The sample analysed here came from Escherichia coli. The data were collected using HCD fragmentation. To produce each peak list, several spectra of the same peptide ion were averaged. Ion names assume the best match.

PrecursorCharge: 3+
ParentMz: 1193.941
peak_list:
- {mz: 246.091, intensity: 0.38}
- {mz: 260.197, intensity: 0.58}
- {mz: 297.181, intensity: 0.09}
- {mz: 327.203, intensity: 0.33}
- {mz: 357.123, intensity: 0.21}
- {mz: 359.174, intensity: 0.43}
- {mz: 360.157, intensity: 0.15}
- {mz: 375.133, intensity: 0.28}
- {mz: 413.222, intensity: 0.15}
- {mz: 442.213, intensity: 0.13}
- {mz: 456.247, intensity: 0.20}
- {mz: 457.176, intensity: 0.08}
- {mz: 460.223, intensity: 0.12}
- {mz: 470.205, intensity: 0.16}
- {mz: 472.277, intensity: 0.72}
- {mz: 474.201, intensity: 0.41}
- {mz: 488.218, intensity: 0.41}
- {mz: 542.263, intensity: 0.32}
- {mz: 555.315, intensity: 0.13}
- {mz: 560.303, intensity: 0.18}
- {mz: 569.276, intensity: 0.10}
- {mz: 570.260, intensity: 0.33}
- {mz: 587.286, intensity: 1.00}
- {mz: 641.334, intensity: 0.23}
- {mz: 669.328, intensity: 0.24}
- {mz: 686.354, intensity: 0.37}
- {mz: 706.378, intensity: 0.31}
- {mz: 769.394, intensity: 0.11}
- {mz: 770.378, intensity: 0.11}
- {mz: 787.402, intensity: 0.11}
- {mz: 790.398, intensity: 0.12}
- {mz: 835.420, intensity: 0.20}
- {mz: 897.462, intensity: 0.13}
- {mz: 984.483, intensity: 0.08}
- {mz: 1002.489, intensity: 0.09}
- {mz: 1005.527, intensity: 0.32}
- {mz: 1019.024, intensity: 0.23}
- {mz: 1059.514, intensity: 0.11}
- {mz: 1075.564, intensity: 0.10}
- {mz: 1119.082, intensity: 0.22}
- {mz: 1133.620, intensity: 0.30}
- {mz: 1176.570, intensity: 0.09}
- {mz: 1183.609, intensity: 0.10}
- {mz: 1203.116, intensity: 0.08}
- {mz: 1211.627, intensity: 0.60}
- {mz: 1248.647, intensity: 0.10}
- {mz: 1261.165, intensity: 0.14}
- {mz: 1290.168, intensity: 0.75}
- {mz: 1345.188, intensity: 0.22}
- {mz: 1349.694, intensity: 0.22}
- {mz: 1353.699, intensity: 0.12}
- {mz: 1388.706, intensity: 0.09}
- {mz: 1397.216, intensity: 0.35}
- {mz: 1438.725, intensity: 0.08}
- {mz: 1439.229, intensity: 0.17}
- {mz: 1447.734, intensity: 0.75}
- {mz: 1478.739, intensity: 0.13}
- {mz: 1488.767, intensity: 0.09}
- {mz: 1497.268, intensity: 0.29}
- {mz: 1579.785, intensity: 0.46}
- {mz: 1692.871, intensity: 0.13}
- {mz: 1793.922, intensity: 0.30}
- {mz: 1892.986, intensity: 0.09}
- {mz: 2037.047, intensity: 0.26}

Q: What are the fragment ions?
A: 260.197 y2 +LK, 472.277 y4 +PD, 706.378 y6 +FS, 835.420 y7 +E, 1005.527 y9 +GL, 1133.620 y10 +K, 1248.647 y11 +D, 1349.694 y12 +T, 1478.739 y13 +E, 1579.785 y14 +T, 790.398 y14^2, 1692.871 y15 +I, 1793.922 y16 +T, 897.462 y16^2, 1892.986 y17 +V, 2037.047 y19 +GS, 1019.024 y19^2, 1075.564 y20^2 +I, 1119.082 y21^2 +S, 1211.627 y23^2 +GQ, 1261.165 y24^2 +V, 1353.699 y26^2 +QG, 1397.216 y27^2 +S, 1447.734 y28^2 +T, 1497.268 y29^2 +V, 360.157 b3 +VEM, 474.201 b4 +N, 587.286 b5 +L, 686.354 b6 +V, 787.402 b7 +T, 1002.489 b9 +SQ, 1059.514 b10 +G, 1203.116 y23-NH3^2, 1345.188 y26-NH3^2, 1388.706 y27-NH3^2, 1438.725 y28-H2O^2, 1439.229 y28-NH3^2, 1488.767 y29-NH3^2, 457.176 b4-NH3, 569.276 b5-H2O, 570.260 b5-NH3, 669.328 b6-NH3, 769.394 b7-H2O, 770.378 b7-NH3, 984.483 b9-H2O, 246.091 internal-MN, 327.203 internal-NLV, 357.123 internal-EMN-H2O, 359.174 internal-MNL, 375.133 internal-EMN, 488.218 internal-EMNL

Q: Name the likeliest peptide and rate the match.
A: VEMNLVTSQGVGQSIGSVTITETDKGLEFSPDLK
Certainty: firm

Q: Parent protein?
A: Superoxide dismutase [Cu-Zn] (sodC, P0AGD1), residues 24 to 57.

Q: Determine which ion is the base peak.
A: The ion at m/z 587.286 is b5, corresponding to the first 5 residues (VEMNL), charge 1+.

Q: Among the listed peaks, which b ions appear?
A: b3, b4, b5, b6, b7, b9 and b10.

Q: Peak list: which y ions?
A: y2, y4, y6, y7, y9, y10, y11, y12, y13, y14, y15, y16, y17, y19, y20, y21, y23, y24, y26, y27, y28 and y29.